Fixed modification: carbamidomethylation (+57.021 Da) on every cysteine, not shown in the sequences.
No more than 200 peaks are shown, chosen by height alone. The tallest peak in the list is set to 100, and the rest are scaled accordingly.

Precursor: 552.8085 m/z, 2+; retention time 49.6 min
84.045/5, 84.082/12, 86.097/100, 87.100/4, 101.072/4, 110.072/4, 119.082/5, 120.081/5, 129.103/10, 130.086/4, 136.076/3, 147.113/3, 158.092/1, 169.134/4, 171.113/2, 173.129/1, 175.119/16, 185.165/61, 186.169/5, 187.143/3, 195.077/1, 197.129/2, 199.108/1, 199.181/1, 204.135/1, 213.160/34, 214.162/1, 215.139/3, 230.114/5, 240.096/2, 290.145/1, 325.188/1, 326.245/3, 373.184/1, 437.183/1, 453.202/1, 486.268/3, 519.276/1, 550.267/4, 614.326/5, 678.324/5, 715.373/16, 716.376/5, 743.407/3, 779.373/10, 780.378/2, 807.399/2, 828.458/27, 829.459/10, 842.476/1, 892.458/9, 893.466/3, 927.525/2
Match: IVLTQLM[Oxidation]DR
Estimated probability: 0.99
Modified residues: oxidation on M7; Monoisotopic mass: 1103.6009 Da; Precursor mass error: +1.4 ppm; Share of listed intensity explained: 84%; Backbone bonds with an ion: 7 of 8; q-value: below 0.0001; Neutral mass: 1103.602 Da; Order not shown by the fragments: I1-V2
Annotation:
86.097 Imm-L/I
185.165 a2
213.160 b2
828.458 y7-CH4SO
715.373 y6-CH4SO
175.119 y1
779.373 y6
829.459 y7-CH4SO 13C
892.458 y7
614.326 y5-CH4SO
230.114 internal TQ
716.376 y6-CH4SO 13C
84.045 Imm-Q-NH3
186.169 a2 13C
678.324 y5
550.267 y4
101.072 Imm-Q
87.100 Imm-L/I 13C
187.143 internal LT-CO
326.245 b3
215.139 internal LT
486.268 y4-CH4SO
893.466 y7 13C
197.129 internal LT-H2O
780.378 y6 13C
927.525 y8-CH4SO
290.145 y2
373.184 y3-CH4SO
214.162 b2 13C
437.183 y3
158.092 y1-NH3

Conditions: Derived from Arabidopsis thaliana. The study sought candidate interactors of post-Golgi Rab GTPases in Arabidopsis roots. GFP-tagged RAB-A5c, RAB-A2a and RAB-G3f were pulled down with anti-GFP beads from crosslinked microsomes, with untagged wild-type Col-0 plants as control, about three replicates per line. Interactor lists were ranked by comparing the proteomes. The sample: strain: Col-0; material: roots; treatment: naphthyl acetic acid; dose: 5 µM; time: 3 days after treatment (17 days growth); medium: 0.3x Murashige and Skoog, 1% sucrose, liquid; extract: anti-GFP co-immunoprecipitation of crosslinked microsomes. Digested with trypsin. These spectra were measured on Q Exactive.